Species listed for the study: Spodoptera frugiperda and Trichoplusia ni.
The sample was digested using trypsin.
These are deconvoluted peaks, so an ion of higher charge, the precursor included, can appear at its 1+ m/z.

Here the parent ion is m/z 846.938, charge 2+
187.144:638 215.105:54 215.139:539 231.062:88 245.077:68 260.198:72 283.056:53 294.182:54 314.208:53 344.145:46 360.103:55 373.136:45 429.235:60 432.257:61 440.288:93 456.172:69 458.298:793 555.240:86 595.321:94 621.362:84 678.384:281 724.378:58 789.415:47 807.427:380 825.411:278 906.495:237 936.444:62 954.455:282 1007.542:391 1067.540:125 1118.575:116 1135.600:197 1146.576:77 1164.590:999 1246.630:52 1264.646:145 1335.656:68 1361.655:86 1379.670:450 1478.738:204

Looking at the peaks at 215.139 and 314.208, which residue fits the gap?
The gap is 99.069, which matches valine (V), residue mass 99.068.

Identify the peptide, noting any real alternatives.
TLVDEQTVEGYPTIK 90% / TLVDEQTVDAYPTIK 10%
Different peptides fit this precursor.

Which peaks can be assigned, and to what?
458.30 [y_4], 187.14 [a_2], 215.14 [b_2], 1379.67 [y_12], 1007.54 [y_9], 807.43 [y_7], 678.38 [y_6], 906.50 [y_8], 1478.74 [y_13], 1135.60 [y_10], 1264.65 [y_11], 1118.58 [y_10-NH3], 440.29 [y_4-H2O], 1361.66 [y_12-H2O], 621.36 [y_5], 260.20 [y_2], 245.08 [DE internal], 429.24 [b_4], 215.11 [VD internal], 314.21 [b_3], 1246.63 [y_11-H2O], 789.42 [y_7-H2O], 344.15 [VDE internal], 373.14 [DEQ internal]